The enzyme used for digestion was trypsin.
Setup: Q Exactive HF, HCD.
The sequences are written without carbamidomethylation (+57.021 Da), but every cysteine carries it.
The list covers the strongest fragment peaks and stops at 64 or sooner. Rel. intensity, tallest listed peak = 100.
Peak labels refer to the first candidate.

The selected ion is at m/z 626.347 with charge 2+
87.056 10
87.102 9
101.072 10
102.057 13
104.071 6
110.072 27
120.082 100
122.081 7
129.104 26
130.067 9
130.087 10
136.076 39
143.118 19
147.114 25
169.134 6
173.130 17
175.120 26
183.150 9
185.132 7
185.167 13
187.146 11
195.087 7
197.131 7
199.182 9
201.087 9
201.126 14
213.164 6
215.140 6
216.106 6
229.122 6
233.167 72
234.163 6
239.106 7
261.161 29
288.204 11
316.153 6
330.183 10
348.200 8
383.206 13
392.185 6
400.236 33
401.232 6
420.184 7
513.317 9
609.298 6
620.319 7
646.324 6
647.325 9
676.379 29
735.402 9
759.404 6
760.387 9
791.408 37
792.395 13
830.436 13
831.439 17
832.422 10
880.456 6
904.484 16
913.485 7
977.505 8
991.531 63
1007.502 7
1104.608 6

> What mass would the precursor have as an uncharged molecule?
It comes to 1250.679 Da, via (m/z − 1.00728) × 2.

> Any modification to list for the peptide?
Nope.

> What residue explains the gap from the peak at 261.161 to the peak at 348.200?
The residue matching the gap of 87.039 is serine (S), residue mass 87.032.

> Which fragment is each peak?
* 175.120 = y1 +R
* 400.236 = y3 +PQ
* 513.317 = y4 +I
* 676.379 = y5 +Y
* 791.408 = y6 +D
* 904.484 = y7 +L
* 991.531 = y8 +S
* 1104.608 = y9 +L
* 261.161 = b2 +FL
* 348.200 = b3 +S
* 383.206 = y3-NH3
* 330.183 = b3-H2O
* 233.167 = a2
* 173.130 = internal LS-CO
* 201.126 = internal LS
* 316.153 = internal SLD
* 392.185 = internal LDY
* 101.072 = imm Q
* 120.082 = imm F
* 136.076 = imm Y

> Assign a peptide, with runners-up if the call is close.
1. FLSLDYIPQR (confidence 99%)

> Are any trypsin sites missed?
No.

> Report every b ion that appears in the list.
b2 and b3.

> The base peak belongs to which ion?
The ion observed at m/z 120.082 is imm F. It represents the immonium ion of phenylalanine.

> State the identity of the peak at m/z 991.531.
The signal at m/z 991.531 is annotated y8: the last 8 residues (SLDYIPQR), charge 1+.